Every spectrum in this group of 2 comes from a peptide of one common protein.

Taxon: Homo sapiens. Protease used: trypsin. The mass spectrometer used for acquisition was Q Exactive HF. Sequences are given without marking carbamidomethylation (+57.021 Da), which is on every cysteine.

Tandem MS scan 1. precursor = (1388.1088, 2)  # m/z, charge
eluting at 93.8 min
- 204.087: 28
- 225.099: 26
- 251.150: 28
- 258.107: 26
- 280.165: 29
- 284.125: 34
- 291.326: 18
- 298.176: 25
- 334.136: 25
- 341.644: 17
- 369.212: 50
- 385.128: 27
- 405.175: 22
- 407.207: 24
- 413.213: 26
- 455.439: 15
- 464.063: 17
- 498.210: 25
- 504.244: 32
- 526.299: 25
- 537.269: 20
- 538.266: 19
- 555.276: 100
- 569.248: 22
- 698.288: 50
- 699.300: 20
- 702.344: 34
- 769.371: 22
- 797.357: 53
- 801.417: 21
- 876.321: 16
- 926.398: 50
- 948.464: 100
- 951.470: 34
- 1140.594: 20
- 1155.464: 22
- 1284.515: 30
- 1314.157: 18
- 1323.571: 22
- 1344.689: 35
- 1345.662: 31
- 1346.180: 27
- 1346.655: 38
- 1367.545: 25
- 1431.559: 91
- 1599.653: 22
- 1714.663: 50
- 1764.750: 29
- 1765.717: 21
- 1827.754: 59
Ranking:
* SHCIAEVENDEM(+15.99)PADLPSLAADFVE | almost certain
Matched peaks:
- 204.087: 28 (?)
- 225.099: 26 (b2)
- 251.150: 28 (?)
- 258.107: 26 (AAD internal)
- 280.165: 29 (LPS-H2O internal)
- 284.125: 34 (PAD internal)
- 291.326: 18 (?)
- 298.176: 25 (LPS internal)
- 334.136: 25 (ADF internal)
- 341.644: 17 (?)
- 369.212: 50 (PSLA internal)
- 385.128: 27 (b3)
- 405.175: 22 (AADF internal)
- 407.207: 24 (?)
- 413.213: 26 (?)
- 455.439: 15 (?)
- 464.063: 17 (?)
- 498.210: 25 (b4)
- 504.244: 32 (?)
- 526.299: 25 (?)
- 537.269: 20 (?)
- 538.266: 19 (?)
- 555.276: 100 (PSLAAD internal)
- 569.248: 22 (b5)
- 698.288: 50 (b6)
- 699.300: 20 (?)
- 702.344: 34 (?)
- 769.371: 22 (?)
- 797.357: 53 (b7)
- 801.417: 21 (?)
- 876.321: 16 (?)
- 926.398: 50 (b8)
- 948.464: 100 (y9)
- 951.470: 34 (?)
- 1140.594: 20 (?)
- 1155.464: 22 (b10)
- 1284.515: 30 (b11)
- 1314.157: 18 (?)
- 1323.571: 22 (?)
- 1344.689: 35 (y13)
- 1345.662: 31 (?)
- 1346.180: 27 (?)
- 1346.655: 38 (?)
- 1367.545: 25 (b12-CH4SO)
- 1431.559: 91 (b12)
- 1599.653: 22 (b14)
- 1714.663: 50 (b15)
- 1764.750: 29 (?)
- 1765.717: 21 (?)
- 1827.754: 59 (b16)

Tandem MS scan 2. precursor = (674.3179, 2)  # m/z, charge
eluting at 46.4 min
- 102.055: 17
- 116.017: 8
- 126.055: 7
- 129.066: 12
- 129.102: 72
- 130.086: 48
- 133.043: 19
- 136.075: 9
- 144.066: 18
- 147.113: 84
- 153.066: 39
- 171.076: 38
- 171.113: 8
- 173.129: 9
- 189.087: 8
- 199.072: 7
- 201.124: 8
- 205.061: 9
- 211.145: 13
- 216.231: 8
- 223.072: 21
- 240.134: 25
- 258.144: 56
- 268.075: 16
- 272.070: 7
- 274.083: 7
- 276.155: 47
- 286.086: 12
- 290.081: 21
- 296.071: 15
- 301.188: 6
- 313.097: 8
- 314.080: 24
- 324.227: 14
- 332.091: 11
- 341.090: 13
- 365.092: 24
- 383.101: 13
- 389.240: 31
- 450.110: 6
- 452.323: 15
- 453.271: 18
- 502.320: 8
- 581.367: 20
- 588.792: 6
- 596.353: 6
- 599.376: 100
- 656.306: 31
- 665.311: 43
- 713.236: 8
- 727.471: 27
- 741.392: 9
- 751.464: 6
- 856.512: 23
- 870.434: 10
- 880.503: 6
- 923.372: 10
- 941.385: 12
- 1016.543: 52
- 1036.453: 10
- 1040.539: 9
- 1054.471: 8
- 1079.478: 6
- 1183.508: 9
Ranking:
* (+42.01)-ECCEKPLLEK | highly likely
Matched peaks:
- 102.055: 17 (immonium E)
- 116.017: 8 (?)
- 126.055: 7 (?)
- 129.066: 12 (?)
- 129.102: 72 (y1-H2O)
- 130.086: 48 (y1-NH3)
- 133.043: 19 (immonium C(cam))
- 136.075: 9 (?)
- 144.066: 18 (a1)
- 147.113: 84 (y1)
- 153.066: 39 (?)
- 171.076: 38 (?)
- 171.113: 8 (?)
- 173.129: 9 (?)
- 189.087: 8 (?)
- 199.072: 7 (?)
- 201.124: 8 (?)
- 205.061: 9 (?)
- 211.145: 13 (PL internal)
- 216.231: 8 (?)
- 223.072: 21 (?)
- 240.134: 25 (?)
- 258.144: 56 (y2-H2O)
- 268.075: 16 (?)
- 272.070: 7 (CE-H2O internal)
- 274.083: 7 (?)
- 276.155: 47 (y2)
- 286.086: 12 (?)
- 290.081: 21 (CE internal)
- 296.071: 15 (?)
- 301.188: 6 (?)
- 313.097: 8 (?)
- 314.080: 24 (b2-H2O)
- 324.227: 14 (PLL internal)
- 332.091: 11 (b2)
- 341.090: 13 (?)
- 365.092: 24 (?)
- 383.101: 13 (?)
- 389.240: 31 (y3)
- 450.110: 6 (CCE internal)
- 452.323: 15 (KPLL internal)
- 453.271: 18 (PLLE internal)
- 502.320: 8 (y4)
- 581.367: 20 (y5-H2O)
- 588.792: 6 (y9²⁺)
- 596.353: 6 (?)
- 599.376: 100 (y5)
- 656.306: 31 (?)
- 665.311: 43 (precursor-H2O²⁺)
- 713.236: 8 (?)
- 727.471: 27 (y6)
- 741.392: 9 (?)
- 751.464: 6 (?)
- 856.512: 23 (y7)
- 870.434: 10 (?)
- 880.503: 6 (?)
- 923.372: 10 (?)
- 941.385: 12 (b7-H2O)
- 1016.543: 52 (y8)
- 1036.453: 10 (?)
- 1040.539: 9 (?)
- 1054.471: 8 (b8-H2O)
- 1079.478: 6 (?)
- 1183.508: 9 (b9-H2O)

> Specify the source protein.
Albumin (ALB, P02768).

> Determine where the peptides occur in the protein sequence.
ECCEKPLLEK (301-310), SHCIAEVENDEMPADLPSLAADFVE (311-335).

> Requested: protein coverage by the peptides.
Covered residues: 35/609 (6%).